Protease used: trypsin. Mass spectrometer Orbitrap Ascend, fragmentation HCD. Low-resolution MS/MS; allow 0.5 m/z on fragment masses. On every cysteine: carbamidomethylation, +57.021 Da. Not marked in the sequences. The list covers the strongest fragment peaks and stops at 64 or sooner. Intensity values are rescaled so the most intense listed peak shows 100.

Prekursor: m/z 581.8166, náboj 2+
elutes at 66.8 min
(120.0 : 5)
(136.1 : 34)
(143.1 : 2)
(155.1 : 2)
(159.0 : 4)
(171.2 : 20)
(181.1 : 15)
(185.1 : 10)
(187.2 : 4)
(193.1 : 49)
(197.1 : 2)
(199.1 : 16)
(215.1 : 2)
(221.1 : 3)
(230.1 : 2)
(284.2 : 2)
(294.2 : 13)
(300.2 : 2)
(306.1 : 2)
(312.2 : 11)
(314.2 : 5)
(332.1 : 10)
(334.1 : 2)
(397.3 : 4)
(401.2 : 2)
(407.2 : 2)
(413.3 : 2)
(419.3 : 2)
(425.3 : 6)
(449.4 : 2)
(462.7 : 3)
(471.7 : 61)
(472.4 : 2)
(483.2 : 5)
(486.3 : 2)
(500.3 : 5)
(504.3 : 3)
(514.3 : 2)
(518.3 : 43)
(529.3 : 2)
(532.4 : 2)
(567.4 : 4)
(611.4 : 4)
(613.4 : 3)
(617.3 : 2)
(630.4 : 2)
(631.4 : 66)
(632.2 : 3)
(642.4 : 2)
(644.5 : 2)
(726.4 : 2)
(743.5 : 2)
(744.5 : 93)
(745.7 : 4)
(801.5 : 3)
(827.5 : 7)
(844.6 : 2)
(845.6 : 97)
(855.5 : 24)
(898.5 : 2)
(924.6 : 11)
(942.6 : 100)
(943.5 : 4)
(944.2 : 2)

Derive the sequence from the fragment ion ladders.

Precursor at m/z 581.8166 and 2+, hence neutral mass 1161.619 Da.

y fragments, read from the C-terminus, starting with one water and one proton (19.018):
y? 185.1: +166.1 = a gap, not read here
y? 332.1: +147.0 = F
y? 518.3: +186.2 = W
y? 631.4: +113.1 = L/I
y? 744.5: +113.1 = L/I
y? 845.6: +101.1 = T
y? 942.6: +97.0 = P
Whole peptide (MH+) minus the last y ion: 220.0 = a gap that may be G + Y (this step gives no order)

b series, N-terminal residue first, counted from a proton (1.007):
b2 221.1: +220.1 = a gap that may be G + Y (this step gives no order)
b4 419.3: +198.2 = a gap that may be P + T, or V + V (this step gives no order)
b5 532.4: +113.1 = L/I

Partial sequence: [220.1]PTLLWF[166.1]. L = Leu or Ile.

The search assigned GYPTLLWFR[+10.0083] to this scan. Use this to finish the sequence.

The gap of 220.1 is GY, calculated 220.085.
The gap of 166.1 is R[+10.0083], calculated 166.109.
Peptide mass: 1161.621 Da (calculated).

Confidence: very strong
Matched peaks:
ion	m/z
Imm-F	120.0
Imm-Y	136.1
Imm-W	159.0
y1	185.1
a2	193.1
b2	221.1
b3-H2O	300.2
y2-H2O	314.2
y2	332.1
b4-H2O	401.2
b4	419.3
y7++	471.7
y3-H2O	500.3
a5	504.3
b5-H2O	514.3
y3	518.3
b5	532.4
y4-H2O	613.4
y4	631.4
y4 iso1	632.2
y5	744.5
y6-H2O	827.5
y6	845.6
y7-H2O	924.6
y7	942.6
y7 iso1	943.5